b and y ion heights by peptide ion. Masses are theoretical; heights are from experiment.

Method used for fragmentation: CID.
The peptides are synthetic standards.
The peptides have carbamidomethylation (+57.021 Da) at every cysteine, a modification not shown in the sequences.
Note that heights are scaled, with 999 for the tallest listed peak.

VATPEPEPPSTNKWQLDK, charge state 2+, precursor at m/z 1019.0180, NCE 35
369.213[1] "b4";
375.224[25] "y3";
498.256[43] "b5";
503.282[19] "y4";
560.293[4] "y9²⁺";
595.309[3] "b6";
657.346[330] "y11²⁺";
689.362[59] "y5";
721.867[7] "y12²⁺";
724.351[102] "b7";
770.394[462] "y13²⁺";
817.457[30] "y6";
821.404[9] "b8";
831.910[15] "b15²⁺";
883.441[999] "y15²⁺";
888.452[19] "b16²⁺";
918.457[10] "b9";
931.500[25] "y7";
933.965[400] "y16²⁺";
945.965[136] "b17²⁺";
969.484[38] "y17²⁺";
1005.489[7] "b10";
1032.547[17] "y8";
1106.536[13] "b11";
1119.579[19] "y9";
1216.632[40] "y10";
1220.579[10] "b12";
1313.685[639] "y11";
1348.674[18] "b13";
1442.727[9] "y12";
1534.754[25] "b14";
1539.780[219] "y13";
1662.812[28] "b15";
1668.823[9] "y14";
1765.875[22] "y15";
1775.896[18] "b16";
1890.923[5] "b17"

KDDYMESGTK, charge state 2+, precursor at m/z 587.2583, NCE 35
244.129[114] "b2";
248.160[31] "y2";
261.132[37] "y5²⁺";
305.182[25] "y3";
326.652[8] "y6²⁺";
327.134[11] "b5²⁺";
359.156[197] "b3";
392.214[299] "y4";
408.184[31] "y7²⁺";
514.206[326] "b9²⁺";
521.257[251] "y5";
522.219[226] "b4";
523.211[412] "y9²⁺";
652.297[241] "y6";
653.260[97] "b5";
782.303[281] "b6";
815.360[397] "y7";
869.335[60] "b7";
926.356[85] "b8";
930.387[333] "y8";
1027.404[235] "b9";
1045.414[999] "y9"

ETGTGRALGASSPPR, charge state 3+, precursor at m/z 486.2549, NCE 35
175.119[58] "y1";
185.116[90] "y3²⁺";
228.632[56] "y4²⁺";
231.098[55] "b2";
272.148[218] "y5²⁺";
272.172[218] "y2";
288.119[8] "b3";
301.648[6] "b6²⁺";
307.666[32] "y6²⁺";
336.177[98] "y7²⁺";
337.167[14] "b7²⁺";
369.224[999] "y3";
389.167[19] "b4";
392.719[50] "y8²⁺";
393.709[98] "b8²⁺";
422.220[30] "b9²⁺";
428.238[33] "y9²⁺";
446.188[8] "b5";
456.257[605] "y4";
457.738[226] "b10²⁺";
501.254[87] "b11²⁺";
506.288[43] "y10²⁺";
534.799[257] "y11²⁺";
543.289[664] "y5";
544.770[245] "b12²⁺";
585.323[59] "y12²⁺";
593.297[6] "b13²⁺";
602.289[7] "b6";
613.834[334] "y13²⁺";
614.326[306] "y6";
641.823[46] "b14²⁺";
664.357[18] "y14²⁺";
671.347[484] "y7";
673.326[34] "b7";
784.431[11] "y8";
786.410[19] "b8";
843.432[6] "b9";
855.468[2] "y9";
914.469[11] "b10";
1001.501[3] "b11";
1068.591[1] "y11";
1088.533[1] "b12"

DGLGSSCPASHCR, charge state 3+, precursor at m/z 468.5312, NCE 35
168.078[1] "y2²⁺";
173.056[12] "b2";
175.119[29] "y1";
236.608[4] "y3²⁺";
280.124[6] "y4²⁺";
286.140[132] "b3";
335.150[5] "y2";
343.161[57] "b4";
364.169[21] "y6²⁺";
430.193[221] "b5";
444.184[54] "y7²⁺";
472.209[6] "y3";
487.700[194] "y8²⁺";
517.225[13] "b6";
531.216[157] "y9²⁺";
535.222[7] "b11²⁺";
559.241[15] "y4";
559.727[999] "y10²⁺";
615.237[16] "b12²⁺";
616.269[70] "y11²⁺";
630.278[4] "y5";
644.780[10] "y12²⁺";
677.256[5] "b7";
727.330[8] "y6";
774.309[4] "b8";
845.346[1] "b9";
887.361[1] "y7";
974.393[2] "y8";
1061.425[1] "y9";
1118.447[1] "y10"